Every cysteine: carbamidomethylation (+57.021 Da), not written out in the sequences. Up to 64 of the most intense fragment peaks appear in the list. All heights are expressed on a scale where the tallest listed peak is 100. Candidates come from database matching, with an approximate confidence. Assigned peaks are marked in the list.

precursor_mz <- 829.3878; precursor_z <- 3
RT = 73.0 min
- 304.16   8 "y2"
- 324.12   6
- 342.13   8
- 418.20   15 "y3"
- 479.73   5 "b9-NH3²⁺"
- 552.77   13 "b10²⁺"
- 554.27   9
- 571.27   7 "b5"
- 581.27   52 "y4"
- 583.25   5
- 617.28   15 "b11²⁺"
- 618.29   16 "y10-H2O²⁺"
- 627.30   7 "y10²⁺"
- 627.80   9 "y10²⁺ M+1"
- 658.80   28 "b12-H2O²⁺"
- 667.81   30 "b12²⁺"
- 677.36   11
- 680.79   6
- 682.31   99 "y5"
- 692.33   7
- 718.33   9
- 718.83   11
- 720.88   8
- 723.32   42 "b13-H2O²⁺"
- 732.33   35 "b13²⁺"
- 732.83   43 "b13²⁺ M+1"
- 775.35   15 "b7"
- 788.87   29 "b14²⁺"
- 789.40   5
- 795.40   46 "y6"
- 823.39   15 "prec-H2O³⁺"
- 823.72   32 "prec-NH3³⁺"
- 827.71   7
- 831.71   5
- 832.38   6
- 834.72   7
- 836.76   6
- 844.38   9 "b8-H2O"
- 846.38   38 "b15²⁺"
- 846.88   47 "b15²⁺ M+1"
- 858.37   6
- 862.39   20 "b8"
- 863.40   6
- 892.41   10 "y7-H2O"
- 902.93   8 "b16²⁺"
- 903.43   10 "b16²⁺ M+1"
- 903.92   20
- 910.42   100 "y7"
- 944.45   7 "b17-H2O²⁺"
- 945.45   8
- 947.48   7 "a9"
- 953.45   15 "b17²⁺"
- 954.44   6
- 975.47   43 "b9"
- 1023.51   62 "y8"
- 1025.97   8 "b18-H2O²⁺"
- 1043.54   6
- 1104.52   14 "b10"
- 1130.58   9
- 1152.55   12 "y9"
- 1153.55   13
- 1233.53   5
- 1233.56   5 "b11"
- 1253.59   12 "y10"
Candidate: RPGEMGFSIEETELDLTYNER, near certain
Modifications: none; Theoretical neutral mass: 2485.1431 Da; Precursor mass error: -0.6 ppm; Share of listed intensity explained: 84%; Cleavages seen: 14 of 20; Protein match: Glucose-6-phosphate 1-dehydrogenase (EDS130_LOCUS19137, A0A814MTK5); Position in protein: 421-441; Neutral mass: 2485.142 Da; Residues whose order the peaks leave open: R1-M5, G6-F7, E20-R21

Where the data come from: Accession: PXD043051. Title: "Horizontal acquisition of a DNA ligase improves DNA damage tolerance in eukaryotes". Source species: Adineta vaga. Experimental condition: material: whole animal soluble protein extract. Proteolysis: trypsin. Acquisition was done on timsTOF Pro.